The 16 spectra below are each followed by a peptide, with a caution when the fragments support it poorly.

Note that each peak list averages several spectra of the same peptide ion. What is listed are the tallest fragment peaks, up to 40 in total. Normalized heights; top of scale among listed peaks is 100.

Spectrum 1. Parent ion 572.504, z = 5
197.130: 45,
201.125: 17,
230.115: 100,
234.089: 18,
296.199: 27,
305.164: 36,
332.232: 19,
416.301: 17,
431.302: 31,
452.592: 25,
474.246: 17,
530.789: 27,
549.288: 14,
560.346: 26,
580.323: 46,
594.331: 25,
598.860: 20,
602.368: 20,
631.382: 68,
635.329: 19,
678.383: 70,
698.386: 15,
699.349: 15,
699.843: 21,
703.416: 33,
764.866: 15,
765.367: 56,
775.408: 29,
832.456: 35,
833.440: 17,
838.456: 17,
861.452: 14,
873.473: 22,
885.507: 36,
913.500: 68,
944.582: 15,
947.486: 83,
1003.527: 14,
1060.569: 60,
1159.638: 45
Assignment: AAYSSGKPAIGVGAGN(deam)TPVVIDETADIKR
Match probability: 90%
Other contenders: nothing close
Modified residues: deamidation on N16
Elemental formula: C124H204N34O43
Calculated mass: 2857.4822 Da
Bonds covered: 8 of 28
Ion assignments: 197.130: internal PV, 296.199: internal PVV, 416.301: y3, 452.592: y12^3, 474.246: y8^2, 530.789: y9^2, 602.368: y5, 678.383: y12^2, 703.416: y6, 832.456: y7, 947.486: y8, 1003.527: b11, 1060.569: y9

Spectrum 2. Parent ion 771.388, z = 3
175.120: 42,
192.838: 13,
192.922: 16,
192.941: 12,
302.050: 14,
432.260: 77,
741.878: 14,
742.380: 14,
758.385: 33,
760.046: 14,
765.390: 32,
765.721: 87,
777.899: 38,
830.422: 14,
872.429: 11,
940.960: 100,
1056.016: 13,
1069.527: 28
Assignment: ALSTRNDNPQAASRPWDKER
Match probability: 90%
Other contenders: nothing close
Modified residues: none
Elemental formula: C96H154N34O33
Calculated mass: 2311.1418 Da
Bonds covered: 5 of 19
Ion assignments: 175.120: y1, 432.260: y3, 741.878: b14^2, 742.380: b14^2 iso1, 758.385: b7, 765.390: parent-H2O^3, 765.721: parent-NH3^3, 777.899: y13^2, 830.422: y6, 872.429: b8, 940.960: b17^2, 1056.016: y18-NH3^2, 1069.527: b19^2

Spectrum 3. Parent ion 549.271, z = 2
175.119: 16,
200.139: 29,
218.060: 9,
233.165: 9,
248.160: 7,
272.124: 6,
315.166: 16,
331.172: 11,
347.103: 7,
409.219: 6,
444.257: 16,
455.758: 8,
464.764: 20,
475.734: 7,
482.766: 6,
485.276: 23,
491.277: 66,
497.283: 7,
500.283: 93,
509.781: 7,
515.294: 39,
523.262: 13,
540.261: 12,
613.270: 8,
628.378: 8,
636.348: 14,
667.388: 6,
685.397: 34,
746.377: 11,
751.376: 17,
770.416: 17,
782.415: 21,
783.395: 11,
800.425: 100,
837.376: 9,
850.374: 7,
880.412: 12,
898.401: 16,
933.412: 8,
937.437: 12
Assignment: AKDGLALSS(ph)R
Match probability: 60%
Other contenders: AKDGLALS(ph)SR, probability 35%
Ion assignments (first sequence): 175.119: y1, 200.139: b2, 315.166: b3, 331.172: y3-H3PO4, 444.257: y4-H3PO4, 464.764: y9-H3PO4^2, 485.276: b5, 500.283: parent-H3PO4^2, 515.294: y5-H3PO4, 540.261: parent-H2O^2, 613.270: y5, 628.378: y6-H3PO4, 685.397: y7-H3PO4, 800.425: y8-H3PO4, 898.401: y8

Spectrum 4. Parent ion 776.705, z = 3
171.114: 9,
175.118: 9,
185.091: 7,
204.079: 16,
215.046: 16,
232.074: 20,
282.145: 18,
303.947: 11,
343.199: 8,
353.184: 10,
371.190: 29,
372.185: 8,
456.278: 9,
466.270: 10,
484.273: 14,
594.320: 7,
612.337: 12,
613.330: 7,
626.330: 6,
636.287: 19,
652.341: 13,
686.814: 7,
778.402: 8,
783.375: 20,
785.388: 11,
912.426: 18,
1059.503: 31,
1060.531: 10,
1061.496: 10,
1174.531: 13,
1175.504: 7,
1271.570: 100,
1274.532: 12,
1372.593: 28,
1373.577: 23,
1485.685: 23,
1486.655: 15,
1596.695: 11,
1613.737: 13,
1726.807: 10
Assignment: AC(cam)PTTAIQLTPDFEMGEYKR
Match probability: 99%
Other contenders: nothing close
Modified residues: carbamidomethylation on C2
Elemental formula: C101H158N26O33S2
Calculated mass: 2327.0926 Da
Bonds covered: 13 of 19
Ion assignments: 175.118: y1, 204.079: a2, 232.074: b2, 343.199: internal QLT, 371.190: internal PTTA, 456.278: internal IQLT, 466.270: y3, 484.273: internal PTTAI, 612.337: internal PTTAIQ, 613.330: internal PTTAIQ iso1, 636.287: y10^2, 652.341: y5, 686.814: y11^2, 783.375: y6, 912.426: y7, 1059.503: y8, 1174.531: y9, 1271.570: y10, 1372.593: y11, 1373.577: y11 iso1, 1485.685: y12, 1596.695: y13-NH3, 1613.737: y13, 1726.807: y14

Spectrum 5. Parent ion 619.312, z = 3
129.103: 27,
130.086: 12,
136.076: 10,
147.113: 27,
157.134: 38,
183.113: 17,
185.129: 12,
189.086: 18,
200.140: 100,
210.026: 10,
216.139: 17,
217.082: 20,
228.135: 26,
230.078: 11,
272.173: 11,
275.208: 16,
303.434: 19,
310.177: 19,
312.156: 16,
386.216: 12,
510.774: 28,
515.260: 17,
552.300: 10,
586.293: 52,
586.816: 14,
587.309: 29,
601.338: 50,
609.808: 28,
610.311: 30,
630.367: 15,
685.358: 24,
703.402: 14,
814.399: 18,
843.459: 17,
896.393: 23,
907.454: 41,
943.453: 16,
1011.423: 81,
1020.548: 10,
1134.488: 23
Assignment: ALGKLM(ox)PGEEEVAENPR
Match probability: 99%
Other contenders: nothing close
Modified residues: oxidation on M6
Elemental formula: C78H130N22O28S
Calculated mass: 1854.9146 Da
Bonds covered: 9 of 16
Ion assignments: 157.134: a2, 185.129: b2, 272.173: y2, 386.216: y3, 515.260: y4, 586.293: y5, 630.367: b6, 685.358: y6, 814.399: y7, 943.453: y8

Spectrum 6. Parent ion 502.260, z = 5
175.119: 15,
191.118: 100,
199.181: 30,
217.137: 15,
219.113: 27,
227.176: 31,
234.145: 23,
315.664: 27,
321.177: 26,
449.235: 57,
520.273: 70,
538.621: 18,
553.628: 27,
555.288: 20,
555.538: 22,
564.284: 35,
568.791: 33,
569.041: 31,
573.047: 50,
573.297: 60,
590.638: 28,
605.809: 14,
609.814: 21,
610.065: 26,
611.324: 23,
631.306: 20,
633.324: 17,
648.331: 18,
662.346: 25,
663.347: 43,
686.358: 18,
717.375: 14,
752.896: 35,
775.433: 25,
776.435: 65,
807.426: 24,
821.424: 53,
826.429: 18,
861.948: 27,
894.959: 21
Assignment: AFAHYRWLSLRSFSHQAGASSK
Match probability: 90%
Other contenders: nothing close
Modified residues: none
Elemental formula: C114H167N35O30
Calculated mass: 2506.2618 Da
Bonds covered: 7 of 21
Ion assignments: 191.118: a2, 219.113: b2, 234.145: y2, 315.664: y7-H2O^2, 321.177: y3, 449.235: y5, 520.273: y6, 631.306: y7-NH3, 648.331: y7, 861.948: b14^2

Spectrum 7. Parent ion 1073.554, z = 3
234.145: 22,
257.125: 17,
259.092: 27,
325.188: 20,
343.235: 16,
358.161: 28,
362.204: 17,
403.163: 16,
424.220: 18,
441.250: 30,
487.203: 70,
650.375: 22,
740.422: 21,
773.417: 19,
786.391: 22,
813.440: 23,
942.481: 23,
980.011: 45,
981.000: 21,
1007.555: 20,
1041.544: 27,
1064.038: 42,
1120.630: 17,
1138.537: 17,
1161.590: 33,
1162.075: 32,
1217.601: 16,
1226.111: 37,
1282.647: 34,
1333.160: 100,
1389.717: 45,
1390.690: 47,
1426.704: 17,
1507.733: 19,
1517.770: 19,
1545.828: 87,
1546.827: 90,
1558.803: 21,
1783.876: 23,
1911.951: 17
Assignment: AIANAITLEFTDGTRFEEVVVEYPIGHAR
Match probability: 90%
Other contenders: nothing close
Modified residues: none
Elemental formula: C145H224N38O45
Calculated mass: 3217.6408 Da
Bonds covered: 11 of 28
Ion assignments: 257.125: internal ANA, 358.161: internal EEV, 424.220: b5-NH3, 441.250: b5, 650.375: y6, 813.440: y7, 942.481: y8, 980.011: y17^2, 1041.544: y9, 1161.590: y20^2, 1162.075: y20^2 iso1, 1217.601: y21-NH3^2, 1226.111: y21^2, 1282.647: y22^2, 1333.160: y23^2, 1389.717: y24^2, 1517.770: y27^2

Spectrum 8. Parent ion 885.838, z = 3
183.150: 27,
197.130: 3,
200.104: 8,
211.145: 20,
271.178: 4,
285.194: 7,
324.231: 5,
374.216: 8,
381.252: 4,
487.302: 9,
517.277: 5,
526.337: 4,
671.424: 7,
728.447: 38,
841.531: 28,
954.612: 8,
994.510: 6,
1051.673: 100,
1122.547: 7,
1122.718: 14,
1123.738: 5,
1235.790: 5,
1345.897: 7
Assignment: AAGLGFTYNVGALGGALAPIIGALIAQR
Match probability: 90%
Other contenders: nothing close
Modified residues: none
Elemental formula: C122H199N33O33
Calculated mass: 2654.4908 Da
Bonds covered: 12 of 27
Ion assignments: 183.150: internal PI-CO, 200.104: b3, 211.145: internal PI, 324.231: internal PII, 374.216: y3, 381.252: internal PIIG, 487.302: y4, 517.277: b6, 526.337: y10^2, 671.424: y6, 728.447: y7, 841.531: y8, 954.612: y9, 994.510: b10, 1051.673: y10, 1122.718: y11, 1123.738: y11 iso1, 1235.790: y12

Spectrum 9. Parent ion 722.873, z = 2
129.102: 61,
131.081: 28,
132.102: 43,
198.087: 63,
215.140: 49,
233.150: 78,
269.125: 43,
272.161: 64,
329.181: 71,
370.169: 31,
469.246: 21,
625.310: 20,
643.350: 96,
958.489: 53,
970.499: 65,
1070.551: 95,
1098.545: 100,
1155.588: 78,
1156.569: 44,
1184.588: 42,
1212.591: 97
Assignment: AGSATVRPTEGAGGTL
Match probability: 90%
Other contenders: nothing close
Modified residues: none
Elemental formula: C59H101N19O23
Calculated mass: 1443.7318 Da
Bonds covered: 7 of 15
Ion assignments: 132.102: y1, 198.087: b3-H2O, 215.140: y2-H2O, 233.150: y2, 269.125: b4-H2O, 272.161: y3-H2O, 329.181: y4-H2O, 370.169: b5-H2O, 469.246: b6-H2O, 643.350: b7, 958.489: y10, 970.499: b10, 1070.551: a12, 1098.545: b12, 1155.588: b13, 1184.588: a14, 1212.591: b14

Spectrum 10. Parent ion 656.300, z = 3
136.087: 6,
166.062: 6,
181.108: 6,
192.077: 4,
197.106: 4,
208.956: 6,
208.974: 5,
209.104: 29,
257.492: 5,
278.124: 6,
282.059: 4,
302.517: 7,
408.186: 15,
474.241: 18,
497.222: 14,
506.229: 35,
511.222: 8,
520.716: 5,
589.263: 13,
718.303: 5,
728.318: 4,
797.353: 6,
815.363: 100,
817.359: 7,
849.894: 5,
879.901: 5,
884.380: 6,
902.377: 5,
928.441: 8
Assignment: AHSHSHASSHLPEDNNAR
Match probability: 90%
Other contenders: nothing close
Modified residues: none
Elemental formula: C79H119N31O29
Calculated mass: 1965.8790 Da
Bonds covered: 8 of 17
Ion assignments: 181.108: a2, 209.104: b2, 278.124: b3-H2O, 408.186: b8^2, 474.241: y4, 511.222: b10-H2O^2, 589.263: y5, 718.303: y6, 728.318: b7, 797.353: b8-H2O, 815.363: b8, 879.901: y16^2, 884.380: b9-H2O, 902.377: b9, 928.441: y8

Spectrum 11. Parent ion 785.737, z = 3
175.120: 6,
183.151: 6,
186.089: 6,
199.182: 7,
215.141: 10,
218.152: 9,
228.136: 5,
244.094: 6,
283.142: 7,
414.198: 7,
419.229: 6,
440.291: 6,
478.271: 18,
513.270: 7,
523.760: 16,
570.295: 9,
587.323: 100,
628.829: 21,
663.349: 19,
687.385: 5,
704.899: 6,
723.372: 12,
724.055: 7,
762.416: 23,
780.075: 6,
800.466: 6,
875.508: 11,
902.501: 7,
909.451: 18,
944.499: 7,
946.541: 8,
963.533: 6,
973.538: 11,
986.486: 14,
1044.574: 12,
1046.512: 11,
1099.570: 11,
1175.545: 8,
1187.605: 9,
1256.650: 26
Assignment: AN(deam)GKDIDTIGIPIHWGYEGVAK
Match probability: 90%
Other contenders: nothing close
Modified residues: deamidation on N2
Elemental formula: C107H163N27O33
Calculated mass: 2354.1907 Da
Bonds covered: 7 of 21
Ion assignments: 218.152: y2, 228.136: internal GVA, 244.094: b3, 523.760: y9^2, 628.829: y11^2, 723.372: y7, 780.075: parent-NH3^3, 909.451: y8, 986.486: b10, 1046.512: y9, 1099.570: b11, 1256.650: y11

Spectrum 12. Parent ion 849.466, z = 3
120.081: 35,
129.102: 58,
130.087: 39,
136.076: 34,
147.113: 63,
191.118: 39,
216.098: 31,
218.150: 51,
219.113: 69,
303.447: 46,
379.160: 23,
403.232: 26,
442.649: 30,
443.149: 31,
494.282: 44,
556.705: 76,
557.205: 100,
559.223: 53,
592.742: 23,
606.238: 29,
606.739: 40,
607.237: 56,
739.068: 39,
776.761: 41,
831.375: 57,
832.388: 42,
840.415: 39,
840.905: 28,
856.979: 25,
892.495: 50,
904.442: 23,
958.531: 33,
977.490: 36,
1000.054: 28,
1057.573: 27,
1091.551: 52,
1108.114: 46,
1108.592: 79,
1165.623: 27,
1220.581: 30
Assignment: AFITDSKAAEVLVVDTRN(deam)GNILAK
Match probability: 80%
Other contenders: AFITDSKAAEVLVVDTRNGN(deam)ILAK, probability 5%
Ion assignments (first sequence): 120.081: imm. F, 129.102: y1-H2O, 130.087: y1-NH3, 147.113: y1, 191.118: a2, 218.150: y2, 219.113: b2, 494.282: y9^2, 739.068: y21^3, 776.761: y22^3, 856.979: y16^2, 892.495: y17^2, 1000.054: y19^2, 1057.573: y20^2, 1108.114: y21^2, 1108.592: b21^2

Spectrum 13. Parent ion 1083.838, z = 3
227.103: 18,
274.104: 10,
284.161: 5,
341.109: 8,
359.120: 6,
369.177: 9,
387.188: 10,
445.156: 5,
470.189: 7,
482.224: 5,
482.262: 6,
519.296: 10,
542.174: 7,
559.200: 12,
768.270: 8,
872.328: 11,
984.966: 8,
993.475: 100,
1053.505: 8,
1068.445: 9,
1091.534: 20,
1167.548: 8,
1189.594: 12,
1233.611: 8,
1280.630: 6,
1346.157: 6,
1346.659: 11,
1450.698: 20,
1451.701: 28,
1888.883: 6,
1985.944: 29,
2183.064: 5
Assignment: AEEDNPESPVPVPPSAESHLNGFNTDQMLK
Match probability: 90%
Other contenders: nothing close
Modified residues: none
Elemental formula: C139H213N37O51S
Calculated mass: 3248.4932 Da
Bonds covered: 10 of 29
Ion assignments: 227.103: internal PE, 284.161: internal SPV, 341.109: internal EDN-H2O, 359.120: internal EDN, 445.156: b4, 482.224: internal PPSAE, 519.296: y4, 542.174: b5-NH3, 559.200: b5, 768.270: b7-NH3, 872.328: b8, 984.966: y18-NH3^2, 993.475: y18^2, 1053.505: y9, 1068.445: b10, 1091.534: y20^2, 1167.548: y10, 1189.594: y22^2, 1280.630: y11, 1346.157: y25^2, 1346.659: y25^2 iso1, 1451.701: y27-H2O^2, 1888.883: y17, 1985.944: y18

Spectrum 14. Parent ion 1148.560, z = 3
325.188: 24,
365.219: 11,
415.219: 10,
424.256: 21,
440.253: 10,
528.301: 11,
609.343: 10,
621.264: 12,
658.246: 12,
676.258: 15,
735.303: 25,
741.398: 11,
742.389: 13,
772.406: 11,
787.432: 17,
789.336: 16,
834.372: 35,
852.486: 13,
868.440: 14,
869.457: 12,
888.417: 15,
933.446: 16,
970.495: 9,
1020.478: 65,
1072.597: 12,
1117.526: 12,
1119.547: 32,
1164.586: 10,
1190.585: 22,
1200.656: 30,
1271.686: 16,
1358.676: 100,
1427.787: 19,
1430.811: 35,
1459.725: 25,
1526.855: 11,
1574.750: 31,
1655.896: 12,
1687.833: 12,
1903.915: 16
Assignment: ADEQTMIVSAAPQVVSELDTPAAVSVVNGEEMR
Match probability: 99%
Other contenders: nothing close
Modified residues: none
Elemental formula: C144H239N39O54S2
Calculated mass: 3442.6596 Da
Bonds covered: 16 of 32
Ion assignments: 325.188: internal PQV, 415.219: internal VVSE, 424.256: internal PQVV, 621.264: y5, 658.246: b6-H2O, 676.258: b6, 735.303: y6, 789.336: b7, 834.372: y7, 888.417: b8, 933.446: y8, 1020.478: y9, 1117.526: b11, 1119.547: y10, 1190.585: y11, 1358.676: y13, 1459.725: y14, 1574.750: y15, 1687.833: y16, 1903.915: y18

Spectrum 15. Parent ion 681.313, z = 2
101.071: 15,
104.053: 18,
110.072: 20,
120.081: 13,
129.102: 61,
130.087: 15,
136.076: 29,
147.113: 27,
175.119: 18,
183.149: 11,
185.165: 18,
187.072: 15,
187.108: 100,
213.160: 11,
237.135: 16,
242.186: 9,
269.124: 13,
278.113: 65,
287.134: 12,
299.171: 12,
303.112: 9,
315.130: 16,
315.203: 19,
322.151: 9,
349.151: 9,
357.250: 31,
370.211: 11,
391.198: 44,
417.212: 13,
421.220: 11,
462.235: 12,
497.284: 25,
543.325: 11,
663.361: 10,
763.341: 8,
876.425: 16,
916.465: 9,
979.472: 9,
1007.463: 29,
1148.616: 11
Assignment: ADGAMDAGNMLKPA
Match probability: 90%
Other contenders: nothing close
Modified residues: none
Elemental formula: C55H92N16O20S2
Calculated mass: 1360.6115 Da
Bonds covered: 4 of 13
Ion assignments: 104.053: imm. M, 187.072: b2, 187.108: y2, 287.134: a4, 303.112: internal GNM, 315.130: b4, 315.203: y3

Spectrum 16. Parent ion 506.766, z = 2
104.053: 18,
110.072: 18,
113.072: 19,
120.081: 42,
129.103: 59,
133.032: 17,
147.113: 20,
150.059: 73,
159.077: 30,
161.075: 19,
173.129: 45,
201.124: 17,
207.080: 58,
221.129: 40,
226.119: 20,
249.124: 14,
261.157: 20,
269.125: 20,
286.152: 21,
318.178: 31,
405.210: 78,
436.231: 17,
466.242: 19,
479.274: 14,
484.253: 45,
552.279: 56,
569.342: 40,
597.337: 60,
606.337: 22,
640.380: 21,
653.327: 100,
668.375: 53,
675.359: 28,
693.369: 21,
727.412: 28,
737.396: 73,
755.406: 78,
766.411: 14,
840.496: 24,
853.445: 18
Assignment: ALNHAVSLGM
Match probability: 99%
Other contenders: nothing close
Modified residues: none
Elemental formula: C43H73N13O13S
Calculated mass: 1011.5172 Da
Bonds covered: 5 of 9
Ion assignments: 104.053: imm. M, 110.072: imm. H, 150.059: y1, 207.080: y2, 436.231: b4, 606.337: b6, 675.359: b7-H2O, 693.369: b7

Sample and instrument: Sample: Escherichia coli. Fragmented by HCD.